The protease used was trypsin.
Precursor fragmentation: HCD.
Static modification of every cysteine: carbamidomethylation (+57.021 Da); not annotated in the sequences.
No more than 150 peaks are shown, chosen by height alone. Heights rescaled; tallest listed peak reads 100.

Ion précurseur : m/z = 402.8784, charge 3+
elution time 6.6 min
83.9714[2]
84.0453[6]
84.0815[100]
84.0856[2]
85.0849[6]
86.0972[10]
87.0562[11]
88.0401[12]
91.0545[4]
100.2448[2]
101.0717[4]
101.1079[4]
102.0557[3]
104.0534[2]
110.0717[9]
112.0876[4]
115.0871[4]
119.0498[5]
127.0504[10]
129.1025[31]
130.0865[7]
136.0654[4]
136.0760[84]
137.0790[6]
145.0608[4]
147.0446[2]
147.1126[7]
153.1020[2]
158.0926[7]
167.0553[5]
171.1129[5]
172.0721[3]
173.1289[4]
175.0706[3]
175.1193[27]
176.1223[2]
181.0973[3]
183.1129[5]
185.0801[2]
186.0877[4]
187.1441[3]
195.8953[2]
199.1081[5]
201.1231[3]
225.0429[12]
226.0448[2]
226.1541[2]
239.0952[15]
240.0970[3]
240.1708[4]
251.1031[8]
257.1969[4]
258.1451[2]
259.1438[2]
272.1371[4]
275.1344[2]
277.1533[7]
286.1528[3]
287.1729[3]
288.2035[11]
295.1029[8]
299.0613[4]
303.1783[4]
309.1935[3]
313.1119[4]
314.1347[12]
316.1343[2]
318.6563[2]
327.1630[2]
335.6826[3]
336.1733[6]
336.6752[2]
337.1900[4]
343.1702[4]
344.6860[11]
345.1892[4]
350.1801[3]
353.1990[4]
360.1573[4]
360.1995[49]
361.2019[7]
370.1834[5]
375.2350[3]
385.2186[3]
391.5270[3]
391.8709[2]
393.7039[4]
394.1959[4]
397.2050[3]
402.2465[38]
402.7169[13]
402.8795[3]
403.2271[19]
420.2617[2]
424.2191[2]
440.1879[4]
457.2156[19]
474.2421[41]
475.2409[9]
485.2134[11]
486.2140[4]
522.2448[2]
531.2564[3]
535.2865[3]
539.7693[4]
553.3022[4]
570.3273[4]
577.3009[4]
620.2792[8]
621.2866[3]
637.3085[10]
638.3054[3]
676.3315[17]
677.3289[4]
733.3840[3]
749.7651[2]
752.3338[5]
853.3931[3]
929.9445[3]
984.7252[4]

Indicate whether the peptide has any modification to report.
No, none.

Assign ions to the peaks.
| m/z | ion |
|---|---|
| 175.1193 | y1 |
| 303.1783 | y2 |
| 360.1995 | y3 |
| 474.2421 | y4 |
| 637.3085 | y5 |
| 752.3338 | y6 |
| 539.7693 | y9 2+ |
| 257.1969 | b2 |
| 129.1025 | b2 2+ |
| 570.3273 | b5 |
| 733.3840 | b6 |
| 424.2191 | b7 2+ |
| 158.0926 | y1-NH3 |
| 286.1528 | y2-NH3 |
| 343.1702 | y3-NH3 |
| 457.2156 | y4-NH3 |
| 620.2792 | y5-NH3 |
| 531.2564 | y9-NH3 2+ |
| 240.1708 | b2-NH3 |
| 553.3022 | b5-NH3 |
| 277.1533 | b5-NH3 2+ |
| 101.1079 | a1 |
| 397.2050 | precursor-NH3 3+ |
| 402.8795 | precursor 3+ |
| 171.1129 | internal-PT-CO |
| 172.0721 | internal-NG |
| 181.0973 | internal-PT-H2O |
| 186.0877 | internal-GQ |
| 199.1081 | internal-PT |
| 226.1541 | internal-KP |
| 314.1347 | internal-PTD |
| 84.0453 | imm. Q-NH3 |
| 84.0815 | imm. K-NH3 |
| 87.0562 | imm. N |
| 88.0401 | imm. D |
| 101.0717 | imm. Q |
| 112.0876 | imm. R-NH3 |
| 136.0760 | imm. Y |
| 85.0849 | imm. K-NH3 isotope |
| 137.0790 | imm. Y isotope |
| 176.1223 | y1 isotope |
| 361.2019 | y3 isotope |
| 475.2409 | y4 isotope |
| 621.2866 | y5-NH3 isotope |

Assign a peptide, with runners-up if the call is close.
KKPTDYNGQR
Reliability: 99%
Other candidates: none in contention